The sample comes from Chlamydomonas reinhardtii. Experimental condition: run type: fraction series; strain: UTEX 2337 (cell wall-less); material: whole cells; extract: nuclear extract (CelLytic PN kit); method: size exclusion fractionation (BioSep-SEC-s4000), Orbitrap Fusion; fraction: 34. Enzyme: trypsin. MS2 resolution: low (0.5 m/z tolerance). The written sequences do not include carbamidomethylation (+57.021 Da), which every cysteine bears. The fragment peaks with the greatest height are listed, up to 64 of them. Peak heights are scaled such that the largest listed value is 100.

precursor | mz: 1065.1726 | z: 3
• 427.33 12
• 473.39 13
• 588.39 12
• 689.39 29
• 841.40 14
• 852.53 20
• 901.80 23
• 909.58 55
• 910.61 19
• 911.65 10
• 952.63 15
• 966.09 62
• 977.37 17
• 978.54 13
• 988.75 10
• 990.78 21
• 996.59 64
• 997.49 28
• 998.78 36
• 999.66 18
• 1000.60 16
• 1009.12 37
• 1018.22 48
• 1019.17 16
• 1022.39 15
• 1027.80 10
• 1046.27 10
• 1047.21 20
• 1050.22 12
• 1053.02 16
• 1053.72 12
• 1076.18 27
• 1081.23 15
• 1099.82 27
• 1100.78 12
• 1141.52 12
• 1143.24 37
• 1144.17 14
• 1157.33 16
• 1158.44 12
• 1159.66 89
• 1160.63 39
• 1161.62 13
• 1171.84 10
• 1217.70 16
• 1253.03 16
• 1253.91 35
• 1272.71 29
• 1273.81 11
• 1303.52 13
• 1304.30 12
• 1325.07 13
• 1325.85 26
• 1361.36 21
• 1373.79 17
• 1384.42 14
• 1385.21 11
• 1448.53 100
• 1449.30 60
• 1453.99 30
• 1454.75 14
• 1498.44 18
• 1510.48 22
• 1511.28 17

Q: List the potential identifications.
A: KAQVPYCVSLAWSADGSTLYSGYTDGQIR
Confidence: 99%

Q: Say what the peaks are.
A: {"b(4)+": 427.33, "y(4)+": 473.39, "y(5)+": 588.39, "y(6)+": 689.39, "y(7)+": 852.53, "y(8)+": 909.58, "y(8)+ isotope": 910.61, "b(18)-H2O++": 952.63, "y(9)+": 996.59, "y(9)+ isotope": 997.49, "b(19)-H2O++": 1009.12, "b(19)++": 1018.22, "y(20)++": 1081.23, "b(20)++": 1099.82, "b(21)++": 1143.24, "y(10)+": 1159.66, "y(10)+ isotope": 1160.63, "b(22)++": 1171.84, "b(11)+": 1217.70, "y(11)+": 1272.71, "y(11)+ isotope": 1273.81, "b(25)++": 1361.36, "y(12)+": 1373.79, "y(25)++": 1384.42, "b(27)++": 1453.99, "b(28)++": 1510.48}

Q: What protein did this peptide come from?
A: Small ribosomal subunit protein RACK1 (GBLP, P25387), residues 282 to 310 (not unique: other genes encoding it, 1).

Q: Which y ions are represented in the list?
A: y4, y5, y6, y7, y8, y9, y10, y11, y12, y20 and y25.

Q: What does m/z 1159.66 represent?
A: At m/z 1159.66 the ion is y(10)+, which denotes the last 10 residues (YSGYTDGQIR), charge 1+.